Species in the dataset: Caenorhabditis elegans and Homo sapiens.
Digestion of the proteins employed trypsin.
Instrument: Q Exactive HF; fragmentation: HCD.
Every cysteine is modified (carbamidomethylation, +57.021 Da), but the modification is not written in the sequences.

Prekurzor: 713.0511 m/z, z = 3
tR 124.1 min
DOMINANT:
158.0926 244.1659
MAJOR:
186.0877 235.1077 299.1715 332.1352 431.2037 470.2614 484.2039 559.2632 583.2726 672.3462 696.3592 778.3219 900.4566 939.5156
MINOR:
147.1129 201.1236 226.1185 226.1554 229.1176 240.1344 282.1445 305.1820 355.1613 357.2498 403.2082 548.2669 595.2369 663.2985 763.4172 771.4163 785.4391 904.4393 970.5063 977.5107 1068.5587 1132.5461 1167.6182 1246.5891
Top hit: NALPD(-18.01)HVQIVEPQEEVLPK, probability 35%
Labelled peaks: y1 = 147.1129 | y2 = 244.1659 | y3 = 357.2498 | y8 = 939.5156 | y8^2 = 470.2614 | y9 = 1068.5587 | y10 = 1167.6182 | b2 = 186.0877 | b3 = 299.1715 | b9 = 970.5063 | y2-H2O = 226.1554 | b3-NH3 = 282.1445 | a2 = 158.0926 | internal VE-CO = 201.1236 | internal PQ = 226.1185 | internal VE = 229.1176 | internal PD(-18.01)H = 332.1352 | internal EPQ = 355.1613 | internal PD(-18.01)HV = 431.2037 | internal EPQE = 484.2039 | internal PD(-18.01)HVQ = 559.2632 | internal PQEEV = 583.2726 | internal PD(-18.01)HVQI = 672.3462 | internal PQEEVL = 696.3592